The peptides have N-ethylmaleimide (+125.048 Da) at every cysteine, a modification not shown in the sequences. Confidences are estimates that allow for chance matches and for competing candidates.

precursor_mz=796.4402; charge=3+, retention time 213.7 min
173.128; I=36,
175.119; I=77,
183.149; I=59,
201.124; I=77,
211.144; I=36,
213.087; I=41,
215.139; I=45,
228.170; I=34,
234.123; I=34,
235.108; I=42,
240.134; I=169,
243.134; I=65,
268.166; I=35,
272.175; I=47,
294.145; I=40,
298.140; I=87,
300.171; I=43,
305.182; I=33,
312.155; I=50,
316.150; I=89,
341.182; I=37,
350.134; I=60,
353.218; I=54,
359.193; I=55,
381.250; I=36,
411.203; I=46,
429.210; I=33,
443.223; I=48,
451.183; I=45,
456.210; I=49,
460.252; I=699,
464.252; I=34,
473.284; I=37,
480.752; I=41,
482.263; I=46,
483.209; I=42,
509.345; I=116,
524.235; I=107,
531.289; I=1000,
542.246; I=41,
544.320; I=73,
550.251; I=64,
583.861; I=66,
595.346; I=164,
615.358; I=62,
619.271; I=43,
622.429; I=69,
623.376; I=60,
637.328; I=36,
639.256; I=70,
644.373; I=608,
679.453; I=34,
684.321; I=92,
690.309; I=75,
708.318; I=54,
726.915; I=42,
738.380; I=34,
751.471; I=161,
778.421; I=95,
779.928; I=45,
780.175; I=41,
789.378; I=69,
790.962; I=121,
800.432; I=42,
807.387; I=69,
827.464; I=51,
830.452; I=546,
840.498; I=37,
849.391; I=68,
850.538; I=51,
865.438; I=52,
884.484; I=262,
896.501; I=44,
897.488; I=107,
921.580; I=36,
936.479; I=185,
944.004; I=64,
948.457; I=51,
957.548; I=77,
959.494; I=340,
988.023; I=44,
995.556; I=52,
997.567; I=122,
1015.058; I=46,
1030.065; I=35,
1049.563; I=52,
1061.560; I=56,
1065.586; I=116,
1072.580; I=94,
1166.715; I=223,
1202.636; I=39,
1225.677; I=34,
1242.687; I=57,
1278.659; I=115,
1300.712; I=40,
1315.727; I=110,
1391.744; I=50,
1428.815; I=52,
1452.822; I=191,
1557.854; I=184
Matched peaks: 175.119 is y1 | 460.252 is y4 | 531.289 is y5 | 644.373 is y6 | 830.452 is y7 | 959.494 is y8 | 1072.580 is y9 | 1242.687 is y11 | 1452.822 is y13 | 726.915 is y13 2+ | 790.962 is y14 2+ | 840.498 is y15 2+ | 957.548 is y17 2+ | 1015.058 is y18 2+ | 1065.586 is y19 2+ | 359.193 is b4 | 708.318 is b7 | 807.387 is b8 | 1202.636 is b12 | 1315.727 is b13 | 1428.815 is b14 | 1557.854 is b15 | 443.223 is y4-NH3 | 240.134 is b3-H2O | 341.182 is b4-H2O | 456.210 is b5-H2O | 619.271 is b6-H2O | 690.309 is b7-H2O | 789.378 is b8-H2O | 173.128 is internal-TV-CO | 183.149 is internal-PI-CO | 201.124 is internal-TV | 211.144 is internal-PI | 215.139 is internal-LE-CO | 228.170 is internal-VK | 235.108 is internal-YA | 243.134 is internal-LE | 268.166 is internal-PIG | 272.175 is internal-WL-CO | 298.140 is internal-VTD-H2O | 300.171 is internal-WL | 316.150 is internal-VTD | 350.134 is internal-DYA | 381.250 is internal-PIGL | 411.203 is internal-LEW-H2O | 429.210 is internal-LEW | 451.183 is internal-TDYA | 623.376 is internal-PIGLLE
Best hit: GTVTDYAVKPIGLLEWLAPTSR 0.99
Modified residues: none; Molecular formula: C110H175N27O32; Error: +3.8 ppm; Backbone bonds with an ion: 15 of 21; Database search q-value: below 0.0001; Protein: Phosphoinositide 3-kinase (Pi3K68D, Q7JNX6); Protein positions: 622-643; Observed mass: 2386.299 Da; Order not shown by the fragments: G1-V3, Y6-A7, P10-I11, P19-S21

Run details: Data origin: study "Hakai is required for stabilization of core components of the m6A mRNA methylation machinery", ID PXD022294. This one is from Drosophila melanogaster. Recorded for this sample: strain: S2R+; material: cells; genotype: control knockdown (lacZ dsRNA). The enzyme used for digestion was trypsin. For these measurements the instrument was Q Exactive Plus and fragmentation was done by HCD.